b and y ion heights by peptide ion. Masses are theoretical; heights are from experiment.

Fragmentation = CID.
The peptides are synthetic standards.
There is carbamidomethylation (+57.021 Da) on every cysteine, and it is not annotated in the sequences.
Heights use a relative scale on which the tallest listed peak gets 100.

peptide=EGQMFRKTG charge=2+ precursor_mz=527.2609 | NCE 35
177.087 8.3 <y2>
305.182 4.2 <y3>
315.130 12.5 <b3>
370.200 8.3 <y6^2+>
434.229 12.5 <y7^2+>
439.221 4.2 <b7^2+>
461.283 20.8 <y4>
462.740 100.0 <y8^2+>
489.745 54.2 <b8^2+>
608.352 37.5 <y5>
739.392 37.5 <y6>
749.340 8.3 <b6>
877.435 20.8 <b7>

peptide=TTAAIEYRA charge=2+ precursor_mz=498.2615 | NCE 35
203.103 18.0 <b2>
246.156 5.0 <y2>
274.140 9.0 <b3>
326.177 3.0 <y5^2+>
345.177 28.0 <b4>
397.214 17.0 <y7^2+>
409.219 33.0 <y3>
447.738 6.0 <y8^2+>
453.738 100.0 <b8^2+>
458.261 39.0 <b5>
538.262 86.0 <y4>
587.304 12.0 <b6>
651.346 62.0 <y5>
722.383 36.0 <y6>
750.367 5.0 <b7>
793.420 85.0 <y7>

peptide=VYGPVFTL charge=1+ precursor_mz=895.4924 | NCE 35
380.218 6.0 <y3>
417.213 10.0 <b4>
516.282 29.0 <b5>
576.339 34.0 <y5>
633.361 90.0 <y6>
663.350 100.0 <b6>
764.398 31.0 <b7>
796.424 7.0 <y7>

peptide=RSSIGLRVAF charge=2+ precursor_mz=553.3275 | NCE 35
166.086 10.0 <y1>
237.123 10.0 <y2>
244.140 2.0 <b2>
303.192 2.0 <y5^2+>
307.685 3.0 <b6^2+>
331.172 4.0 <b3>
385.735 76.0 <b7^2+>
388.245 2.0 <y7^2+>
435.269 22.0 <b8^2+>
444.257 16.0 <b4>
470.788 100.0 <b9^2+>
475.277 6.0 <y9^2+>
492.293 4.0 <y4>
501.278 14.0 <b5>
605.377 2.0 <y5>
614.362 22.0 <b6>
662.398 14.0 <y6>
770.463 1.0 <b7>
775.482 8.0 <y7>
862.515 21.0 <y8>
940.569 3.0 <b9>
949.547 38.0 <y9>

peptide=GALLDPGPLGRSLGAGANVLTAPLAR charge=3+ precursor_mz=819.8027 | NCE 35
355.234 2.0 <b4>
456.293 13.0 <y4>
470.261 8.0 <b5>
527.330 11.0 <y5>
605.849 2.0 <y13^2+>
624.335 7.0 <b7>
628.378 20.0 <y6>
688.388 4.0 <b15^2+>
716.899 3.0 <b16^2+>
741.462 35.0 <y7>
752.418 14.0 <b17^2+>
783.957 1.0 <y16^2+>
809.439 6.0 <b18^2+>
812.468 2.0 <y17^2+>
834.472 1.0 <b9>
840.530 5.0 <y8>
858.973 39.0 <b19^2+>
915.515 20.0 <b20^2+>
917.536 8.0 <y19^2+>
946.047 2.0 <y20^2+>
954.573 7.0 <y9>
966.039 12.0 <b21^2+>
994.574 100.0 <y21^2+>
1001.558 18.0 <b22^2+>
1025.610 2.0 <y10>
1052.087 26.0 <y22^2+>
1082.632 3.0 <y11>
1108.629 4.0 <y23^2+>
1142.145 1.0 <b25^2+>
1210.690 2.0 <y13>
1247.711 3.0 <b13>